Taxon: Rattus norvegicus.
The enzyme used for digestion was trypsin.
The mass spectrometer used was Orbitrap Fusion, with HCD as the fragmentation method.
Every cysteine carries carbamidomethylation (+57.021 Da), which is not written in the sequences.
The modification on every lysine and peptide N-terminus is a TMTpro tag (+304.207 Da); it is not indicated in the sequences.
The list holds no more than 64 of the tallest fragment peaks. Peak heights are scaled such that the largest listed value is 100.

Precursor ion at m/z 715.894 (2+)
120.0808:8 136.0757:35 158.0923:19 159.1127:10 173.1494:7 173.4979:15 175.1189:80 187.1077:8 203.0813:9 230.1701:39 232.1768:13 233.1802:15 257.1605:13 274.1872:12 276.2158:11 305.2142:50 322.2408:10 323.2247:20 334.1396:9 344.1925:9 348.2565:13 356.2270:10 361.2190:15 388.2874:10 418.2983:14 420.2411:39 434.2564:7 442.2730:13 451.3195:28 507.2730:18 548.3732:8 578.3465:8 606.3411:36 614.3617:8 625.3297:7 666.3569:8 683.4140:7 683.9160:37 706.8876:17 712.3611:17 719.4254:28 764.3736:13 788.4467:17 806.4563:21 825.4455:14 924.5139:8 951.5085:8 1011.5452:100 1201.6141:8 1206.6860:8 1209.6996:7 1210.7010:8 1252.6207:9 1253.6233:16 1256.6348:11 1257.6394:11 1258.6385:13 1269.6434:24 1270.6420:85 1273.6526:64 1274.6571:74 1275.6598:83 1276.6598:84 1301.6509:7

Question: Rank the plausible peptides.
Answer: DSVLSYTSVR (very strong)

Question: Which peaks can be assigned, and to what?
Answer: 175.12 (y(1)), 274.19 (y(2)), 361.22 (y(3)), 625.33 (y(5)), 712.36 (y(6)), 825.45 (y(7)), 924.51 (y(8)), 1011.55 (y(9)), 420.24 (b(1)), 507.27 (b(2)), 606.34 (b(3)), 719.43 (b(4)), 806.46 (b(5)), 158.09 (y(1)-NH3), 257.16 (y(2)-NH3), 344.19 (y(3)-NH3), 788.45 (b(5)-H2O), 951.51 (b(6)-H2O), 578.35 (a(3)), 706.89 (prec-H2O++), 136.08 (Y immonium), 305.21 (cleaved tag)

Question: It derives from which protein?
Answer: Phosphatidylinositol 3,4,5-trisphosphate-dependent Rac exchanger 1 protein (Prex1, A0A8I6GLR6), residues 1165 to 1174 (not unique: other genes encoding it, 1).

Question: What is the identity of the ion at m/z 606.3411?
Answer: The peak at m/z 606.3411 belongs to b(3), i.e. the first 3 residues (DSV), charge 1+.

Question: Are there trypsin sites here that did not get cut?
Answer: Missed sites: 0.